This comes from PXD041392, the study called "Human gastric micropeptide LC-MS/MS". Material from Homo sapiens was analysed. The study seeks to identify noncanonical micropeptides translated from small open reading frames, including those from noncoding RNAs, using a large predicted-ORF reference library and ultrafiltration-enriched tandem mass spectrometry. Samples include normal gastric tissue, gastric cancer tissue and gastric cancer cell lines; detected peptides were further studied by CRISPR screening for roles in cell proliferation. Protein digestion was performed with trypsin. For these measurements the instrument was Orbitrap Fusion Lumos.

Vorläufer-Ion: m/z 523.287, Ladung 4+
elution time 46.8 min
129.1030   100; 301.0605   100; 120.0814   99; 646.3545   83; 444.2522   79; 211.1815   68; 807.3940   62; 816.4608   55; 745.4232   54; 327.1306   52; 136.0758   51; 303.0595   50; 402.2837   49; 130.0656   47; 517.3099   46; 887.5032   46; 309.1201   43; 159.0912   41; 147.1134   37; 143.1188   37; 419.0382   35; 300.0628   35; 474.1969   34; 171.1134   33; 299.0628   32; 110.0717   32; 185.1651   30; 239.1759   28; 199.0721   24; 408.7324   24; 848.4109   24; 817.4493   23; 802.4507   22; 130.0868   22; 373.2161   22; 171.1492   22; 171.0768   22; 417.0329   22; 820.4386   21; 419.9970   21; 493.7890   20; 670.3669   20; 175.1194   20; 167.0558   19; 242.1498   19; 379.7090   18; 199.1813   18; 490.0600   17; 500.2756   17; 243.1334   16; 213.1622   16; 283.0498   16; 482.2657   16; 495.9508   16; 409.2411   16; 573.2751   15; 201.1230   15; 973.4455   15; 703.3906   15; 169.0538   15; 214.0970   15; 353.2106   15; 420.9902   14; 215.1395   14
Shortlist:
1. ESQFLKEELVAAVEDVRK [0.99]
Monoisotopic mass: 2089.1055 Da; Share of listed intensity explained: 43%; Protein: Catenin alpha-1 (CTNNA1, P35221); Position in protein: 82-99; Taxon: Homo sapiens; Residues whose order the peaks leave open: E1-L5, K6-L9, V16-R17
Peak labels: 120.08 is F immonium, 129.10 is y1-H2O, 130.09 is y1-NH3, 147.11 is y1, 199.07 is b2-H2O, 242.15 is int(VAA), 327.13 is b3-H2O, 373.22 is y6(2+), 402.28 is y3, 408.73 is y7(2+), 444.25 is y8(2+), 474.20 is b4-H2O, 493.79 is y9(2+), 495.95 is y13(3+), 500.28 is int(LKEE), 517.31 is y4, 646.35 is y5, 670.37 is y12-H2O(2+), 745.42 is y6, 816.46 is y7, 887.50 is y8